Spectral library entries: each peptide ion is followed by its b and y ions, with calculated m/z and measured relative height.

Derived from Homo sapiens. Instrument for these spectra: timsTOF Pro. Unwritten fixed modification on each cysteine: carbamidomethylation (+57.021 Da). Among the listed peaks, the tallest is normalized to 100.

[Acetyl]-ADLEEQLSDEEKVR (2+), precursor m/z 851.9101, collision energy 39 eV
342.166=86 [b3] 471.209=63 [b4] 531.325=98 [y4]
600.251=73 [b5] 660.367=72 [y5] 728.310=90 [b6]
775.394=54 [y6] 841.394=100 [b7] 862.427=49 [y7]
975.511=56 [y8] 1103.569=47 [y9] 1232.612=34 [y10]
1361.654=66 [y11]

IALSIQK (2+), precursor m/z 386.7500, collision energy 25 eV
275.171=51 [y2] 385.245=40 [b4] 388.255=39 [y3]
475.287=56 [y4] 588.372=100 [y5] 659.409=93 [y6]

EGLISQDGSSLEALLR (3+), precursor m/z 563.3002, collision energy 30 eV
288.203=32 [y2] 300.155=55 [b3] 357.729=69 [y6++]
401.287=41 [y3] 413.239=27 [b4] 444.761=40 [y8++]
472.324=79 [y4] 500.271=32 [b5] 601.367=100 [y5]
628.330=40 [b6] 714.451=44 [y6] 800.378=58 [b8]
801.483=21 [y7] 887.411=41 [b9] 888.515=21 [y8]
945.536=29 [y9] 1060.563=25 [y10]

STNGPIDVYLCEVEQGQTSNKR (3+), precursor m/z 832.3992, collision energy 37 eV
303.130=9 [b3] 360.151=90 [b4] 395.712=62 [y7++]
457.204=43 [b5] 459.741=85 [y8++] 504.289=67 [y4]
524.263=85 [y9++] 570.288=56 [b6] 573.797=67 [y10++]
605.337=62 [y5] 685.315=36 [b7] 718.333=82 [y12++]
733.395=50 [y6] 774.875=100 [y13++] 790.417=62 [y7]
856.407=70 [y14++] 905.941=73 [y15++] 918.475=58 [y8]
963.455=72 [y16++] 1019.997=48 [y17++] 1047.518=62 [y9]
1068.523=78 [y18++] 1097.034=71 [y19++] 1146.586=14 [y10]
1154.055=38 [y20++] 1275.629=29 [y11] 1435.659=25 [y12]

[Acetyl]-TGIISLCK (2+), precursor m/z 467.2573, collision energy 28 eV
307.143=88 [y2] 314.171=32 [b3] 420.228=42 [y3]
507.260=99 [y4] 620.344=100 [y5] 733.428=55 [y6]

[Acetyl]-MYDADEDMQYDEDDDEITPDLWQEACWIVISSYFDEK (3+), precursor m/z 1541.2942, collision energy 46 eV
337.122=65 [b2] 452.149=67 [b3] 638.213=42 [b5]
767.255=19 [b6] 788.346=69 [y6] 875.378=42 [y7]
882.282=41 [b7] 937.935=95 [y15++] 988.462=38 [y8]
1013.323=58 [b8] 1030.975=32 [y16++] 1193.557=100 [y19++]
1200.615=50 [y10] 1244.080=63 [y20++] 1419.472=57 [b11]

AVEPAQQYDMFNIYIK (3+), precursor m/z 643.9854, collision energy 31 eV
260.197=77 [y2] 300.155=90 [b3] 397.208=34 [b4]
399.231=100 [y6++] 423.260=95 [y3] 468.245=53 [b5]
536.344=34 [y4] 596.304=59 [b6] 603.797=85 [y9++]
650.387=40 [y5] 724.362=50 [b7] 797.456=40 [y6]
815.900=90 [y13++] 880.422=81 [y14++] 928.496=75 [y7]
1002.453=64 [b9] 1043.523=57 [y8] 1206.586=21 [y9]
1334.645=42 [y10]

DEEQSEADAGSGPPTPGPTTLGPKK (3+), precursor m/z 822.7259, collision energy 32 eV
245.077=74 [b2] 374.119=98 [b3] 429.282=46 [y4]
498.298=46 [y10++] 502.178=39 [b4] 589.210=49 [b5]
643.414=49 [y6] 645.874=72 [y13++] 674.385=74 [y14++]
717.901=100 [y15++] 718.253=69 [b6] 746.412=61 [y16++]
781.930=60 [y17++] 789.290=37 [b7] 839.444=54 [y18++]
874.963=69 [y19++] 939.484=65 [y20++] 975.354=41 [b9]
983.000=52 [y21++] 995.588=21 [y10] 1032.375=66 [b10]
1047.029=15 [y22++] 1111.550=61 [y23++]